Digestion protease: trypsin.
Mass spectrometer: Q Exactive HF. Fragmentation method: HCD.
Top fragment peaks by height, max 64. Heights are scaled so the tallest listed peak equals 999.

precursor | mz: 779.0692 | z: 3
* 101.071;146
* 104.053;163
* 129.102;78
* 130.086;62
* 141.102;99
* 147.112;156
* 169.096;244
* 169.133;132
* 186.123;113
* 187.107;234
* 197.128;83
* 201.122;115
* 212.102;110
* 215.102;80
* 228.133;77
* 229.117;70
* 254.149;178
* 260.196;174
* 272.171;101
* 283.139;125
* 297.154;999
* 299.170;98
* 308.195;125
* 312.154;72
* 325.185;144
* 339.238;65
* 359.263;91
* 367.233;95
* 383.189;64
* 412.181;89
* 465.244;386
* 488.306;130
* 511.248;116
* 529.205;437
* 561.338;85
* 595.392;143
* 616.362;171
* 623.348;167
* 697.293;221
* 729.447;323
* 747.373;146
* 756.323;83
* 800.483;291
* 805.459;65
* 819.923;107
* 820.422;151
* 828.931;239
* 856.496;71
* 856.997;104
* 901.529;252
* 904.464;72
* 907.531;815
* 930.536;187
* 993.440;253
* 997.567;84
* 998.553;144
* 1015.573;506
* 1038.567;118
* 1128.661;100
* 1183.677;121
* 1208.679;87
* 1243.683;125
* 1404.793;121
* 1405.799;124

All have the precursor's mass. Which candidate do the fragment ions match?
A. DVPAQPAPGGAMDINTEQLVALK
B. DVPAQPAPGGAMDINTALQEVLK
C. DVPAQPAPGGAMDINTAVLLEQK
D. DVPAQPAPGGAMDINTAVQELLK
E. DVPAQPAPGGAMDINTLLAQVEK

DVPAQPAPGGAMDINTALQEVLK, choice B.

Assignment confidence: 0.99
Matched peaks: 101.071 Q immonium, 104.053 M immonium, 129.102 y1-H2O+, 130.086 y1-NH3+, 147.112 y1+, 187.107 a2+, 212.102 internal PGG, 215.102 b2+, 260.196 y2+, 283.139 internal APGG, 297.154 internal PAQ, 312.154 b3+, 359.263 y3+, 383.189 b4+, 465.244 internal PAQPA, 488.306 y4+, 511.248 b5+, 529.205 internal PGGAMD, 616.362 y5+, 729.447 y6+, 800.483 y7+, 819.923 y16-H2O++, 820.422 y16-NH3++, 828.931 y16++, 901.529 y8+, 904.464 y18-NH3++, 997.567 y9-H2O+, 998.553 y9-NH3+, 1015.573 y9+, 1128.661 y10+, 1243.683 y11+